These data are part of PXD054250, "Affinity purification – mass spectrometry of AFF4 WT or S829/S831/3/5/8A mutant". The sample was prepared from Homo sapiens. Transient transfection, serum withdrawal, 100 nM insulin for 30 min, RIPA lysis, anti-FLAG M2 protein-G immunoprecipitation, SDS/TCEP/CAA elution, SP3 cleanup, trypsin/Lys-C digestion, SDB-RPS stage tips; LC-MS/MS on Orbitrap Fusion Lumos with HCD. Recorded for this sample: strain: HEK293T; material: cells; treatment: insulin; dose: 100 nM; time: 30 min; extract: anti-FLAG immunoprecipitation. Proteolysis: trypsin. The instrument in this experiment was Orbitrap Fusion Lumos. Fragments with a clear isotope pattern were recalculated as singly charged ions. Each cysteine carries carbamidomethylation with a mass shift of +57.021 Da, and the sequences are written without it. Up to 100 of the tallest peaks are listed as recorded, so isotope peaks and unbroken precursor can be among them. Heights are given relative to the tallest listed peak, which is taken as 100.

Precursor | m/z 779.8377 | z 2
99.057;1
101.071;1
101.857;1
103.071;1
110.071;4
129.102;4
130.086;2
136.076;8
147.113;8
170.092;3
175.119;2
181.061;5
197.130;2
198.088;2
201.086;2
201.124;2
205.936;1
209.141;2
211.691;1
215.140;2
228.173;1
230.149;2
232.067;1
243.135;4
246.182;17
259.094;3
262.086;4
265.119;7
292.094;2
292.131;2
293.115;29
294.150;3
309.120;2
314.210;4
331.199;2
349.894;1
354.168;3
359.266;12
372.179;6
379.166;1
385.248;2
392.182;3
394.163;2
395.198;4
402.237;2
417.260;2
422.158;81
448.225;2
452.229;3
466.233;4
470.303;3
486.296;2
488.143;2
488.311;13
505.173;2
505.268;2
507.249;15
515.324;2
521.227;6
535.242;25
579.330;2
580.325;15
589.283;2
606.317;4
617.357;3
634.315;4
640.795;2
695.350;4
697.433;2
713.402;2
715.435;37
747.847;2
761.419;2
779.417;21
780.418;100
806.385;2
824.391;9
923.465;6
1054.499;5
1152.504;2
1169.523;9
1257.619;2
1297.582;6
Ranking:
1) NM(ox)QDMVEDYRNK: almost certain, 99%
PTMs: oxidation on M2
Calculated mass: 1557.6552 Da
Cleavages seen: 9 of 11
Source protein: Keratin, type II cytoskeletal 1 (KRT1, P04264)
Location: 258-269
Assignments: 101.071 [Q immonium]; 129.102 [y1-H2O]; 130.086 [y1-NH3]; 136.076 [Y immonium]; 147.113 [y1]; 198.088 [b2-CH4SO]; 262.086 [b2]; 417.260 [y3]; 488.143 [b4-NH3]; 505.173 [b4]; 580.325 [y4]; 640.795 [y10-NH3^2]; 695.350 [y5]; 806.385 [y6-H2O]; 824.391 [y6]; 923.465 [y7]; 1054.499 [y8]; 1152.504 [y9-NH3]; 1169.523 [y9]; 1297.582 [y10]